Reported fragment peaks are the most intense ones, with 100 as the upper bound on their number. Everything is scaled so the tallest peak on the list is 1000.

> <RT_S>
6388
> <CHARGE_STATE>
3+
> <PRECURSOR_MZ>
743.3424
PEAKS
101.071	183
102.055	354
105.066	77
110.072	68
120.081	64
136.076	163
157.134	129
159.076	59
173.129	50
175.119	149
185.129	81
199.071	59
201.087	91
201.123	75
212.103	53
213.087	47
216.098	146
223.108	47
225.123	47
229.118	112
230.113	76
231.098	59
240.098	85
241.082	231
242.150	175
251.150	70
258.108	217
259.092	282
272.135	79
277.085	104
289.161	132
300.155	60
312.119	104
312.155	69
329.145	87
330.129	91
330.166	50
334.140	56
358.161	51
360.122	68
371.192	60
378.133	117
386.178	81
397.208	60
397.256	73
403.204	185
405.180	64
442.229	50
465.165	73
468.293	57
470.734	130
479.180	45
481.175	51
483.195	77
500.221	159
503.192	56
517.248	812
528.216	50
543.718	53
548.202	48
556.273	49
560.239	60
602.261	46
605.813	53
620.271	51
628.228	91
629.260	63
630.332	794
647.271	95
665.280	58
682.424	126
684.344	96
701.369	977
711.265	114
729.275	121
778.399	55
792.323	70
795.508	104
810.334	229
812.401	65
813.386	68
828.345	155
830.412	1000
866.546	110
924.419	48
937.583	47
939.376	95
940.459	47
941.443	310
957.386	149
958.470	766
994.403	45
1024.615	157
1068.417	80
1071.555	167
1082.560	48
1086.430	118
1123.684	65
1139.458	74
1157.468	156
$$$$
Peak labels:
- y(7), 830.412
- y(6), 701.369
- y(4), 517.248
- y(5), 630.332
- y(8), 958.470
- imm. E, 102.055
- y(8)-NH3, 941.443
- internal EE, 259.092
- internal EE-H2O, 241.082
- b(7)-H2O, 810.334
- internal QE, 258.108
- y(3), 403.204
- imm. Q, 101.071
- internal LQ, 242.150
- y(9), 1071.555
- imm. Y, 136.076
- y(4)-NH3, 500.221
- b(10), 1157.468
- b(7), 828.345
- b(8), 957.386
- y(1), 175.119
- y(2), 289.161
- y(8)-H2O^2, 470.734
- internal AL-CO, 157.134
- b(6), 729.275
- b(9), 1086.430
- internal TM(+15.99)E, 378.133
- b(6)-H2O, 711.265
- internal VE, 229.118
- internal M(+15.99)E, 277.085
- internal EEA-H2O, 312.119
- y(6)-NH3, 684.344
- b(8)-H2O, 939.376
- internal EEA, 330.129
- b(5), 628.228
- internal EA, 201.087
- internal QEA, 329.145
- internal QE-H2O, 240.098
- internal AL, 185.129
- y(3)-NH3, 386.178
- b(9)-H2O, 1068.417
- y(2)-NH3, 272.135
- internal QE-CO, 230.113
- internal TV, 201.123
- b(10)-H2O, 1139.458
- internal STM(+15.99)E, 465.165
- internal ETV-H2O, 312.155
- internal TM(+15.99)E-H2O, 360.122
- y(7)-NH3, 813.386
- y(7)-H2O, 812.401
- internal LQE, 371.192
- internal ET, 231.098
- b(6)-CH4SO, 665.280
- b(3)-H2O, 334.140
- b(4)-H2O, 481.175
- internal VEE, 358.161
- internal EALQ, 442.229
- internal ETV, 330.166
- internal TV-CO, 173.129
- y(8)-H2O, 940.459
- a(2), 223.108
- internal ET-H2O, 213.087
- internal TM(+15.99)ET, 479.180
Sequence: YSTM(+15.99)ETVEEALQEAINNNR, probability 0.99
Chemical formula: C91H146N26O37S; Explained intensity: 81%; Source protein: E3 ISG15--protein ligase HERC5 (HERC5, Q9UII4); Residues: 1003-1021; Measured neutral mass: 2227.005 Da

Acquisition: The sample is from Homo sapiens. Sample details: material: T lymphocyte nuclei; silac mix: resting vs IL-2 stimulated 5 min. Enzymatic digestion was performed using trypsin. Peptide fragmentation: HCD.